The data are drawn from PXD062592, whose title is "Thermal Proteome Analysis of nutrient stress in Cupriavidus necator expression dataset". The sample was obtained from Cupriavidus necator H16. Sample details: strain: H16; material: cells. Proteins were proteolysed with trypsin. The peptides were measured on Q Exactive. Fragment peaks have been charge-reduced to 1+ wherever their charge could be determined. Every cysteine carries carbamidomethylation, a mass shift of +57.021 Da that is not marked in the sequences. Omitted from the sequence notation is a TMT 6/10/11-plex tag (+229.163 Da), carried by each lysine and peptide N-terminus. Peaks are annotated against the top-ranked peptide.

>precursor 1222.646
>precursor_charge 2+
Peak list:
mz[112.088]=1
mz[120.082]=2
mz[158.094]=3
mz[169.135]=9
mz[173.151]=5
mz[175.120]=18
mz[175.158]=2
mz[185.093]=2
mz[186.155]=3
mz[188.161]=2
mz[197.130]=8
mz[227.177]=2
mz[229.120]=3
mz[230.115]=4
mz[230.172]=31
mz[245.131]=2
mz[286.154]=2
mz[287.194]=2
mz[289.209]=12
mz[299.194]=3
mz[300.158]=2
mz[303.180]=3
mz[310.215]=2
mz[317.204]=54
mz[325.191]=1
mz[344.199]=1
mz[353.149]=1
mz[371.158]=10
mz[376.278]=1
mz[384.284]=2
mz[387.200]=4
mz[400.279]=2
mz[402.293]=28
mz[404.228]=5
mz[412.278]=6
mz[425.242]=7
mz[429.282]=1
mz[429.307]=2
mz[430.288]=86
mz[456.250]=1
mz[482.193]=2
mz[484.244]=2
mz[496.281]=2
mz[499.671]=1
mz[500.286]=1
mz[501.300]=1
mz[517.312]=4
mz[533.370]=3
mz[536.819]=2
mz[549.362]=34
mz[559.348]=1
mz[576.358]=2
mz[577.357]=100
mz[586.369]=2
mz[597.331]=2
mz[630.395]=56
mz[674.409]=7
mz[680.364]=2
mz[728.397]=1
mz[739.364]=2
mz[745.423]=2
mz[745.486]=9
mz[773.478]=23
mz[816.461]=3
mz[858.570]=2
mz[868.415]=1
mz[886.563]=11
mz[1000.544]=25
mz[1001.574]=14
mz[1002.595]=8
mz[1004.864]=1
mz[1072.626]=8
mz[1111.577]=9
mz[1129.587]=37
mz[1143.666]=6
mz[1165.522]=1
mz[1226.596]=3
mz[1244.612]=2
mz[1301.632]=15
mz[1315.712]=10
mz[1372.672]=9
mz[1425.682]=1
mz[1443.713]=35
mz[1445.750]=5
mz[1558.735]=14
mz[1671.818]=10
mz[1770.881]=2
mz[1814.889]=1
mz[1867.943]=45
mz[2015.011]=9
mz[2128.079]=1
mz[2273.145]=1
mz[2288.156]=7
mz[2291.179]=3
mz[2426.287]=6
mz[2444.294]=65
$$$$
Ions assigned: 112.088: imm R-17; 120.082: imm F; 158.094: y1-17; 169.135: internal-PV-28; 175.120: y1; 185.093: internal-PS; 197.130: internal-PV; 227.177: internal-LL; 229.120: internal-ID; 230.115: internal-TQ; 230.172: whole tag; 245.131: internal-FP; 286.154: y2-17; 289.209: a1; 300.158: internal-IDA; 303.180: y2; 310.215: internal-PVI; 317.204: b1; 344.199: internal-FPV; 371.158: internal-PSAD; 387.200: y3-17; 402.293: a2; 404.228: y3; 412.278: b2-18; 425.242: internal-PVID; 430.288: b2; 484.244: internal-PSADL; 496.281: internal-PVIDA; 500.286: y4-17; 517.312: y4; 549.362: a3; 559.348: b3-18; 577.357: b3; 630.395: y5; 674.409: b4; 728.397: y6-17; 745.423: y6; 745.486: a5; 773.478: b5; 816.461: y7; 858.570: a6; 886.563: b6; 1000.544: y9; 1072.626: b8; 1111.577: y10-18; 1129.587: y10; 1143.666: b9; 1226.596: y11-18; 1244.612: y11; 1301.632: y12; 1315.712: b11; 1372.672: y13; 1443.713: y14; 1558.735: y15; 1671.818: y16; 1770.881: y17; 1814.889: b16; 1867.943: y18; 2015.011: y19; 2128.079: y20; 2444.294: prec
Sequence: SLFPVIDAAGDEPSADLLTQR
Reliability: uncertain
Could also be: SIFPVIDAAGDEPSADLLTQR (uncertain)
Neutral mass: 2443.277 Da